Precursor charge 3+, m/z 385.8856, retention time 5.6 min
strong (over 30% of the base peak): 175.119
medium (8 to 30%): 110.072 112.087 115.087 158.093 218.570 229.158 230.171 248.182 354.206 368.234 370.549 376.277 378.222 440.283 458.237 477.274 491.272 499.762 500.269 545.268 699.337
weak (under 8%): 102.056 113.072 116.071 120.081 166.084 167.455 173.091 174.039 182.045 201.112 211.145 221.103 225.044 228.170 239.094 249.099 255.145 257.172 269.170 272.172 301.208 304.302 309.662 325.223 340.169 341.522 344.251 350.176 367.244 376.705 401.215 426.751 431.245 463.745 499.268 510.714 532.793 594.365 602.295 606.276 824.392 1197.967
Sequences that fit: {"[TMT6plex]-ARPGSGPER": "99%"}
Modifications: a TMT 6/10/11-plex tag on the N-terminus; Error: -0.8 ppm; Backbone bonds with an ion: 8 of 8; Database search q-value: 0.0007; Taxon: Rattus norvegicus; Precursor neutral mass: 1154.635 Da; Order taken from the database: none
Peak labels:
| m/z | ion |
|---|---|
| 175.119 | y1 |
| 401.215 | y3 |
| 201.112 | y3²⁺ |
| 458.237 | y4 |
| 545.268 | y5 |
| 602.295 | y6 |
| 699.337 | y7 |
| 350.176 | y7²⁺ |
| 301.208 | b1 |
| 229.158 | b2²⁺ |
| 378.222 | b6²⁺ |
| 426.751 | b7²⁺ |
| 491.272 | b8²⁺ |
| 158.093 | y1-NH3 |
| 440.283 | b2-NH3 |
| 269.170 | b3-NH3²⁺ |
| 102.056 | E immonium |
| 112.087 | R-NH3 immonium |
| 230.171 | whole tag |

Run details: organism=Rattus norvegicus. Conditions of this sample: material: adenohypophysis; multiplexed conditions: negative control and GnRH (gonadorelin) treated. Digested with trypsin. Acquisition: HCD on Q Exactive HF.